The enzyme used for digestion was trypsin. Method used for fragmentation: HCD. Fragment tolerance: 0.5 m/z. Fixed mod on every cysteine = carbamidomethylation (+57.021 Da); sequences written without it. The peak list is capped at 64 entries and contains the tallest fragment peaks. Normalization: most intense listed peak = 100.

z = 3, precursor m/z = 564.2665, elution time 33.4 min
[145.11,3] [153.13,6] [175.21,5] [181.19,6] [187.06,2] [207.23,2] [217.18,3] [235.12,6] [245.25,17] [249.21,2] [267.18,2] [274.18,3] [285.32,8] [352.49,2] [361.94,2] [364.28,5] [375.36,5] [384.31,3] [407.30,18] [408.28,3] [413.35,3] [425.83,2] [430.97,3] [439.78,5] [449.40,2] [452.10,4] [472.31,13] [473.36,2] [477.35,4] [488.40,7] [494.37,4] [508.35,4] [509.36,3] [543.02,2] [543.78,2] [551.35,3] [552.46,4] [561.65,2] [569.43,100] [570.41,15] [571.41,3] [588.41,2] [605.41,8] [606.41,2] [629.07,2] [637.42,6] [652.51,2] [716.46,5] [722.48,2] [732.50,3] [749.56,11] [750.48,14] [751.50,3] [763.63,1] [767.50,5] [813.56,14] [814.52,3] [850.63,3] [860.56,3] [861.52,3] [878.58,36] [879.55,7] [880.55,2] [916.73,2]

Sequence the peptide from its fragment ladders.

A neutral mass of 1689.778 Da follows from the precursor at m/z 564.2665 with charge 3+.

From a start of water plus a proton (19.018), the y ions read from the C-terminal end:
y1 175.21: +156.19 = R
y3 375.36: +200.15 = a mass that would fit A + E, or L/I + S, or T + V
y4 472.31: +96.95 = P
y5 569.43: +97.12 = P
y6 716.46: +147.03 = a gap consistent with F, or M(+15.99)
y7 813.56: +97.10 = P
MH+ minus the last y ion: 877.22 = residues left unassigned

b series read N-terminus first; origin at a proton (1.007):
b2 145.11: +144.10 = a mass that would fit G + S
b3 274.18: +129.07 = E
b5 508.35: +234.17 = a mass that would fit A + Y, or F + S, or H + P, or M(+15.99) + S
b6 637.42: +129.07 = E
b7 750.48: +113.06 = L/I
b8 878.58: +128.10 = K/Q

Result: [gap 144.10]E[gap 234.17]EL(K/Q)P[gap 147.03]PP[gap 200.15]R, incomplete where a mass is shown. L is written for L/I.

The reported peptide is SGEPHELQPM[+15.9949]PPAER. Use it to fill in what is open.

144.10: SG, 144.053 by calculation
234.17: PH, 234.112 by calculation
147.03: M[+15.9949], 147.035 by calculation
200.15: AE, 200.080 by calculation
Total: 1689.778 Da calculated, 1689.778 Da from the precursor.

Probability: 99%
Labelled peaks: 175.21 y1; 375.36 y3; 472.31 y4; 569.43 y5; 285.32 y5++; 716.46 y6; 813.56 y7; 407.30 y7++; 145.11 b2; 274.18 b3; 508.35 b5; 637.42 b6; 750.48 b7; 878.58 b8; 439.78 b8++; 488.40 b9++; 732.50 b7-H2O; 473.36 y4 iso1; 570.41 y5 iso1; 751.50 b7 iso1; 814.52 y7 iso1; 879.55 b8 iso1